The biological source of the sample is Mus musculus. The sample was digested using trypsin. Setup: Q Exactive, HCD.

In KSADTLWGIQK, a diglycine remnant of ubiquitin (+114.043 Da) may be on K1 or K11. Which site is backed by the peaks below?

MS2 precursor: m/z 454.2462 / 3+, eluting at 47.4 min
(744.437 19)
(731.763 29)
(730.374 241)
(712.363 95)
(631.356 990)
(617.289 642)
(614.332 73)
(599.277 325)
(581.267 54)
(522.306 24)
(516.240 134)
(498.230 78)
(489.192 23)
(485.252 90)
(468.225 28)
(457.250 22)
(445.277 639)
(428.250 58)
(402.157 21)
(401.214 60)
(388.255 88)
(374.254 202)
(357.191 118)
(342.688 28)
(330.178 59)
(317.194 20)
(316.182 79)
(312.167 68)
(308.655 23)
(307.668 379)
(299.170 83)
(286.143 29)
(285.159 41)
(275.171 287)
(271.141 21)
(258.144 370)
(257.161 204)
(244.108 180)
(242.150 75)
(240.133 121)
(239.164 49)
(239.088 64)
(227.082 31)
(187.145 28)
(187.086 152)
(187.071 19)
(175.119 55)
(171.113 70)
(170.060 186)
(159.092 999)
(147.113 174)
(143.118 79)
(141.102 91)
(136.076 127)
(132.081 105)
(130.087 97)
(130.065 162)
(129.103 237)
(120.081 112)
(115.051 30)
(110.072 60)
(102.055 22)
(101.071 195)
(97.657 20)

Assigned site K1: K[GG]SADTLWGIQK. A fit to y4 at 445.277, b5 at 617.289 and y5 at 631.356 is obtained with K1 and not with K11.

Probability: 99%
Peak annotations:
* 101.071 = Q immonium
* 129.103 = y1-H2O
* 130.087 = y1-NH3
* 143.118 = internal GI-CO
* 147.113 = y1
* 159.092 = W immonium
* 171.113 = internal GI
* 187.071 = internal AD
* 242.150 = internal IQ
* 244.108 = internal WG
* 257.161 = y2-H2O
* 258.144 = y2-NH3
* 275.171 = y2
* 299.170 = internal GIQ
* 307.668 = y5-NH3(2+)
* 312.167 = b2-H2O
* 316.182 = y5(2+)
* 330.178 = b2
* 357.191 = internal LWG
* 388.255 = y3
* 401.214 = b3
* 428.250 = y4-NH3
* 445.277 = y4
* 485.252 = internal WGIQ
* 498.230 = b4-H2O
* 516.240 = b4
* 599.277 = b5-H2O
* 614.332 = y5-NH3
* 617.289 = b5
* 631.356 = y5
* 712.363 = b6-H2O
* 730.374 = b6
* 744.437 = y6